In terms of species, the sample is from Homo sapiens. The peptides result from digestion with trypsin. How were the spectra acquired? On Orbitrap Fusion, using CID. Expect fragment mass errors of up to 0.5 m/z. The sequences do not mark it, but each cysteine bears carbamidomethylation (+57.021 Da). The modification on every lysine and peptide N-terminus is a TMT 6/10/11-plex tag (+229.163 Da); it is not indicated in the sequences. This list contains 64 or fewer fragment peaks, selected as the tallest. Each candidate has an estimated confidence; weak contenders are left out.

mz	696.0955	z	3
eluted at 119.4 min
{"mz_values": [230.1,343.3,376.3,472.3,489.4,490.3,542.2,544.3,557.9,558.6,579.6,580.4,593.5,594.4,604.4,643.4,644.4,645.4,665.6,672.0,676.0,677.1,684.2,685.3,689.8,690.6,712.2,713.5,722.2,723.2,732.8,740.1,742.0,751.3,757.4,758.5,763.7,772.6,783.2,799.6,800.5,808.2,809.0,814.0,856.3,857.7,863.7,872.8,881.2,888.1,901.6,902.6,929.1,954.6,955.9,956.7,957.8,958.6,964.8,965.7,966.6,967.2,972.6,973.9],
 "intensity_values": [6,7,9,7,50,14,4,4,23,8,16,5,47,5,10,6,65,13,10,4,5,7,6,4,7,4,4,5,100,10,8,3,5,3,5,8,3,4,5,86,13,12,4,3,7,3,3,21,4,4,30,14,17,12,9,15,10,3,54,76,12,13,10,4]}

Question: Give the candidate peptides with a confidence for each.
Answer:
* LEGDIKAPSLDIK, probability 99%

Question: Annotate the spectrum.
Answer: 343.3 = b_1 | 376.3 = y_1 | 489.4 = y_2 | 490.3 = y_2 13C | 557.9 = b_6(2+) | 593.5 = b_7(2+) | 604.4 = y_3 | 644.4 = b_4 | 645.4 = b_4 13C | 665.6 = y_8(2+) | 722.2 = y_9(2+) | 742.0 = b_10(2+) | 757.4 = b_5 | 799.6 = b_11(2+) | 808.2 = y_11(2+) | 872.8 = y_12(2+) | 901.6 = y_6 | 902.6 = y_6 13C | 954.6 = y_7-18 | 972.6 = y_7

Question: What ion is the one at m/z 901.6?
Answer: The peak at m/z 901.6 is the ion y_6, which here means the last 6 residues (PSLDIK), charge 1+.

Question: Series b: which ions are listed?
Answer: b1, b4, b5, b6, b7, b10 and b11.

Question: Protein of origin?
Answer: Neuroblast differentiation-associated protein AHNAK (AHNAK, Q09666), residues 3318 to 3330.

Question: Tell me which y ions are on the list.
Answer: y1, y2, y3, y6, y7, y8, y9, y11 and y12.